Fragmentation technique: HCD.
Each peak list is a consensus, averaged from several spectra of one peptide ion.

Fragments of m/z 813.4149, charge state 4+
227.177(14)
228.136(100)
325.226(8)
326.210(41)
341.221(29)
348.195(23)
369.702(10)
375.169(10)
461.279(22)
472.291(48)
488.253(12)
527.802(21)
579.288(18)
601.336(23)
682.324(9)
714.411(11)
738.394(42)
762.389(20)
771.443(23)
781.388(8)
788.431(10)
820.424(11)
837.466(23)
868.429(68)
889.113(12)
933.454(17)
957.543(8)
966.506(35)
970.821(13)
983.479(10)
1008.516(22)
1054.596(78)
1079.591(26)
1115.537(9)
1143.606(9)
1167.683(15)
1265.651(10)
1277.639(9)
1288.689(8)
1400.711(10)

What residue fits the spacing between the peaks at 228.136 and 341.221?
They sit 113.085 apart, and that matches leucine or isoleucine (L/I) (residue mass 113.084).

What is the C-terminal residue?
R, that is, arginine.

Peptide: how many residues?
The peptide is 28 residues long.

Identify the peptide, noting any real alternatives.
VQIIDQPVKYTTEPDGSNWLEVHEPLSR [0.99]

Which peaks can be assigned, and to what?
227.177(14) int II
228.136(100) b2
325.226(8) int PVK
326.210(41) none
341.221(29) b3
348.195(23) none
369.702(10) y6++
375.169(10) none
461.279(22) none
472.291(48) y4
488.253(12) none
527.802(21) none
579.288(18) y15+++
601.336(23) y5
682.324(9) none
714.411(11) none
738.394(42) y6
762.389(20) y13++
771.443(23) none
781.388(8) none
788.431(10) none
820.424(11) none
837.466(23) y7
868.429(68) y15++
889.113(12) none
933.454(17) none
957.543(8) none
966.506(35) y8
970.821(13) y25+++
983.479(10) y17++
1008.516(22) y26+++
1054.596(78) none
1079.591(26) y9
1115.537(9) y19++
1143.606(9) none
1167.683(15) none
1265.651(10) none
1277.639(9) y22++
1288.689(8) none
1400.711(10) none